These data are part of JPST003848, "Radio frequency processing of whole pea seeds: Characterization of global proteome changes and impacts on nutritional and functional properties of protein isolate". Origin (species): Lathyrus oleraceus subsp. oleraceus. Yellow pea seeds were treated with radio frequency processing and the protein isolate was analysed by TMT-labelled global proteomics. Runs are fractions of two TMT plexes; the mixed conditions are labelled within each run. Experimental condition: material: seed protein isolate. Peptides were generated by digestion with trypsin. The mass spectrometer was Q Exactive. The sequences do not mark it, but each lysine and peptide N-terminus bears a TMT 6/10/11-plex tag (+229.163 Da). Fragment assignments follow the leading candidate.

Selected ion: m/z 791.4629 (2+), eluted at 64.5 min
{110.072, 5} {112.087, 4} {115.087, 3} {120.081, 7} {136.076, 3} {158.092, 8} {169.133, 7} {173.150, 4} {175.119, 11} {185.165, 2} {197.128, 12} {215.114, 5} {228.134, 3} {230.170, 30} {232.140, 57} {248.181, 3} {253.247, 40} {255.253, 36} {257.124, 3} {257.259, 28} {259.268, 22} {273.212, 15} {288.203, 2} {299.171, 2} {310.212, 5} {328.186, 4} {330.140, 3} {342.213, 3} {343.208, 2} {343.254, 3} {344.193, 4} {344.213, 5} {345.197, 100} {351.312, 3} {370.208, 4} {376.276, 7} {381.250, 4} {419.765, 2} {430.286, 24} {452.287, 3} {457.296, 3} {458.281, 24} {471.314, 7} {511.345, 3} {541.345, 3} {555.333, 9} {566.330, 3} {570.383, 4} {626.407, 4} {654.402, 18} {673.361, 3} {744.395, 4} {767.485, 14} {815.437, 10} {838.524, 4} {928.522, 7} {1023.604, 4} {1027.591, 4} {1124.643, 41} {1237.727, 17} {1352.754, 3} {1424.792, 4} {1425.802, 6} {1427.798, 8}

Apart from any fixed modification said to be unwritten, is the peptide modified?
No, none.

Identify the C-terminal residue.
R = arginine.

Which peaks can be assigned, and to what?
y1 = 175.12; y2 = 232.14; y7 = 673.36; y8 = 744.40; y9 = 815.44; y10 = 928.52; y11 = 1027.59; y12 = 1124.64; y13 = 1237.73; b1 = 345.20; b2 = 458.28; b3 = 555.33; b4 = 654.40; b5 = 767.49; b6 = 838.52; b9 = 1023.60; y1-NH3 = 158.09; y2-NH3 = 215.11; y3-NH3 = 330.14; a2 = 430.29; a4 = 626.41; internal PV-CO = 169.13; internal PV = 197.13; internal GGI = 228.13; internal AAGG = 257.12; internal AGGI = 299.17; internal IPV = 310.21; internal IVD = 328.19; internal PVIA = 381.25; internal PVIAA = 452.29; imm(R-NH3) = 112.09; whole tag = 230.17

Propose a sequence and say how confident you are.
DIPVIAAGGIVDGR [99%]

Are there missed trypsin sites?
Missed sites: 0.

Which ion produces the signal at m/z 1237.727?
It is y13 at m/z 1237.727: the last 13 residues (IPVIAAGGIVDGR), charge 1+.

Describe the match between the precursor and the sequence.
m/z calculated: 791.4617. Resulting error: +1.5 ppm.

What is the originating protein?
Nitronate monooxygenase domain-containing protein (KIW84_053655, A0A9D4WTB2, Pisum sativum), residues 192 to 205.